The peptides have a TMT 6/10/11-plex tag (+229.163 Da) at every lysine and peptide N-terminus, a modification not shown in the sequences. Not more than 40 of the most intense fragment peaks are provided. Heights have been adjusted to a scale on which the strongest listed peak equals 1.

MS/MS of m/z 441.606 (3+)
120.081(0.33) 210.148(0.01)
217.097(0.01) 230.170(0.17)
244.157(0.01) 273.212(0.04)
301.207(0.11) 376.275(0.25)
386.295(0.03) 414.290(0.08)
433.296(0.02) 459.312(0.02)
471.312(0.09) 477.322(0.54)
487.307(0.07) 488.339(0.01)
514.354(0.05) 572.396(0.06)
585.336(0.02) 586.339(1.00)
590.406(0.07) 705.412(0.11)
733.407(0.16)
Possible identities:
1. ALGDFLTK (firm)
Mods: only the fixed ones | Molecular formula: C56[13C]8H105N11[15N]2O16 | Monoisotopic mass: 1321.8011 Da | Explained intensity: 93% | Bonds covered: 7 of 7 | Observed mass: 1321.796 Da | Residues whose order the peaks leave open: none
Assigned peaks: 376.275 (y1 +K); 477.322 (y2 +T); 590.406 (y3 +L); 301.207 (b1 +A); 414.290 (b2 +L); 471.312 (b3 +G); 586.339 (b4 +D); 733.407 (b5 +F); 459.312 (y2-H2O); 572.396 (y3-H2O); 273.212 (a1); 386.295 (a2); 705.412 (a5); 120.081 (imm. F); 230.170 (intact tag)

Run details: Sample: Drosophila melanogaster. Digestion was done with trypsin. The mass spectrometer used was Orbitrap Fusion, with HCD as the fragmentation method.